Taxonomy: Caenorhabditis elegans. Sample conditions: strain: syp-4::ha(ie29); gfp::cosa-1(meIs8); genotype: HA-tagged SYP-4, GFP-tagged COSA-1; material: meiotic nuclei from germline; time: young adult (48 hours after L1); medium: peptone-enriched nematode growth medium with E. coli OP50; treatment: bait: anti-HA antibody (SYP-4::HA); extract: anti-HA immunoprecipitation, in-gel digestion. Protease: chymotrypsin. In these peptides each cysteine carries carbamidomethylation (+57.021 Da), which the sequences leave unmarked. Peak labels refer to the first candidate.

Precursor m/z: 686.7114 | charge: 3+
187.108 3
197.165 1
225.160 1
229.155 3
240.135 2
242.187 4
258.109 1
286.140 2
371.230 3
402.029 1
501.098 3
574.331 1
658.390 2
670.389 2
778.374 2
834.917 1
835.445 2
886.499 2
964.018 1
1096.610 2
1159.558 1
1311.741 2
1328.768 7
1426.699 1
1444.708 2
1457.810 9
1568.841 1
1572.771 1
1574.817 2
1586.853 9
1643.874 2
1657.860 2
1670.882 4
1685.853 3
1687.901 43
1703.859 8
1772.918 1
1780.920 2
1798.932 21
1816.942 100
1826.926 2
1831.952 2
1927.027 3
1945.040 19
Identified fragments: 658.390: y5; 886.499: y7; 1328.768: y11; 1457.810: y12; 1586.853: y13; 1687.901: y14; 1816.942: y15; 1945.040: y16; 242.187: b2; 371.230: b3; 1927.027: b16; 964.018: b16++; 1096.610: y9-NH3; 1311.741: y11-NH3; 1568.841: y13-H2O; 1670.882: y14-NH3; 835.445: y14-H2O++; 1798.932: y15-H2O; 225.160: b2-NH3; 258.109: internal EQ
Possible sequences:
  LKETEESKARVEREQLL - 0.99
Modified residues: none; Error: +0.3 ppm; Matched intensity: 82%; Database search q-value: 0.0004; From protein: ATP synthase F(0) complex subunit B2, mitochondrial (asb-2, Q19126); Protein positions: 254-270; Precursor neutral mass: 2057.112 Da; Order taken from the database: S7-R10, V11-E12, R13-L16